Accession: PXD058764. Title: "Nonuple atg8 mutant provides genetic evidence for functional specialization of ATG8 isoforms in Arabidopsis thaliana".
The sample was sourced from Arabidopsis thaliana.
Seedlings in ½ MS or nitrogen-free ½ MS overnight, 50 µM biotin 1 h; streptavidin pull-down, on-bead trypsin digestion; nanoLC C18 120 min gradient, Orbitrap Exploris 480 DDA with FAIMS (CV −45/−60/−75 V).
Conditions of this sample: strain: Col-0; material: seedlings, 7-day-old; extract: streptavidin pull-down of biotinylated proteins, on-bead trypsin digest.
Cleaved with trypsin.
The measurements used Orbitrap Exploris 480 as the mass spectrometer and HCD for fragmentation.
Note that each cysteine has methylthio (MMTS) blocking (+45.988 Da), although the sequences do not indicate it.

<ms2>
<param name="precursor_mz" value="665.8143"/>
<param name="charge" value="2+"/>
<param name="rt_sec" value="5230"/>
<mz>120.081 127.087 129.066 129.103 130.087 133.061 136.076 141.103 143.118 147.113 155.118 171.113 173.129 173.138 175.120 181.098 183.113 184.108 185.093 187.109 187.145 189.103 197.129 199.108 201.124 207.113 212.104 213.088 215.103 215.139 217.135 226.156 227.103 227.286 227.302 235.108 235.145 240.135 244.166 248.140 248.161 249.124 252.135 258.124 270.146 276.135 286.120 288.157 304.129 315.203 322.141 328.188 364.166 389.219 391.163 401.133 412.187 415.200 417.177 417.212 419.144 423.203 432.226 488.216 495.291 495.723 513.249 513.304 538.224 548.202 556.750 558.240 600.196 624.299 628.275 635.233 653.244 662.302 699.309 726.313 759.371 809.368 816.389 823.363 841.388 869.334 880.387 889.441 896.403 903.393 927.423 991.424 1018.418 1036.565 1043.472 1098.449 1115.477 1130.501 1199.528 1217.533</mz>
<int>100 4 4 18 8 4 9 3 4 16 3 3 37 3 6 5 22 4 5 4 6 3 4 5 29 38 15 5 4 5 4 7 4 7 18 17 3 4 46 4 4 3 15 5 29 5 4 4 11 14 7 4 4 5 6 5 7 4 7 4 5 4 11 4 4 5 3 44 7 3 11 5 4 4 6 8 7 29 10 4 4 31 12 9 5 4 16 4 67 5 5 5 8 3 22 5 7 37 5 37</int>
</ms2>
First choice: ISSFSFCPTAPK [99%]
Mods: only the fixed ones
Elemental formula: C60H91N13O17S2
Theoretical neutral mass: 1329.6097 Da
Error: +3.2 ppm
Intensity explained: 64%
Peak assignments: [(120.081, "Imm-F"), (129.103, "y1-18"), (130.087, "y1-17"), (147.113, "y1"), (171.113, "int(PT-28)"), (173.129, "a2"), (181.098, "int(PT-18)"), (183.113, "b2-18"), (199.108, "int(PT)"), (201.124, "b2"), (207.113, "int(SF-28)"), (226.156, "y2-18"), (235.108, "int(SF)"), (244.166, "y2"), (270.146, "b3-18"), (288.157, "b3"), (304.129, "int(SSF-18)"), (315.203, "y3"), (322.141, "int(SSF)"), (417.212, "b4-18"), (419.144, "int(CPTA)"), (495.291, "y5-18"), (513.304, "y5"), (556.750, "y10-18^2"), (662.302, "y6"), (809.368, "y7"), (896.403, "y8"), (1043.472, "y9"), (1130.501, "y10"), (1199.528, "y11-18"), (1217.533, "y11")]